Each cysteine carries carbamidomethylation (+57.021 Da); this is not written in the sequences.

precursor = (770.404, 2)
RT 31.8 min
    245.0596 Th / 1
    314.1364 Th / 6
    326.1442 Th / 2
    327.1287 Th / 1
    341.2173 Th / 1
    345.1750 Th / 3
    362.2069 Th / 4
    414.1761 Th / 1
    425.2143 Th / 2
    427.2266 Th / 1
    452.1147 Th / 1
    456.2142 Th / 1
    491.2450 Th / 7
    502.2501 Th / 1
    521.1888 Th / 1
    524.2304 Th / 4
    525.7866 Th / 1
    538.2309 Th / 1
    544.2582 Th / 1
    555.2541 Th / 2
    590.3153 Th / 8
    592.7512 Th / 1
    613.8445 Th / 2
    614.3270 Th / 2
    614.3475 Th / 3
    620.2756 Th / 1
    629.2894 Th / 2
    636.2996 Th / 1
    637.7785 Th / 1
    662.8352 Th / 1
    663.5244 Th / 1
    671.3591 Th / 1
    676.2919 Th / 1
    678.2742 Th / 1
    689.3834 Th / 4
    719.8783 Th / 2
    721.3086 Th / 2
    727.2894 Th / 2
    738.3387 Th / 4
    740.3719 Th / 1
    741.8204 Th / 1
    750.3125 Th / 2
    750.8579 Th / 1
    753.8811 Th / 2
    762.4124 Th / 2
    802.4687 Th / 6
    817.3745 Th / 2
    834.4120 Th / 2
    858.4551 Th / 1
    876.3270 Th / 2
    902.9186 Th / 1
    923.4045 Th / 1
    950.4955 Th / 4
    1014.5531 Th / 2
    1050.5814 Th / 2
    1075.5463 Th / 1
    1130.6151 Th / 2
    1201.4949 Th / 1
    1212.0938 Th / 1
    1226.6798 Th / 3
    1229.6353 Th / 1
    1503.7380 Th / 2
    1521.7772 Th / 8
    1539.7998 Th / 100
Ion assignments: 1539.7998 precursor, 590.3153 y5, 491.2450 y4, 802.4687 y7, 314.1364 b3, 362.2069 y3, 950.4955 b9, 689.3834 y6, 738.3387 b7, 345.1750 y3-NH3, 614.3475 y11²⁺ iso1, 1226.6798 y11, 613.8445 y11²⁺, 834.4120 b8-NH3, 326.1442 internal PNN, 425.2143 internal PNNV, 719.8783 y13²⁺, 721.3086 b7-NH3, 671.3591 y12²⁺, 662.8352 y12-NH3²⁺, 327.1287 internal DPN
Match: TPDPNNVLVVETNK [99%]
Mods: none; Formula: C66H110N18O24; Matched intensity: 70%; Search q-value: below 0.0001; From protein: Peptidyl-prolyl cis-trans isomerase (CCNA_01653, A0A0H3C9Y1); Location: 32-45; Residues whose order the peaks leave open: P4-V7, T12-K14

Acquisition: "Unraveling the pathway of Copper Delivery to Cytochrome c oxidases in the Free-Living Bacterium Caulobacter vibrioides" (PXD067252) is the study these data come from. The biological source of the sample is Caulobacter vibrioides NA1000. The sample: strain: NA1000; material: whole cells. Enzyme used for proteolysis: trypsin. The data come from timsTOF Pro.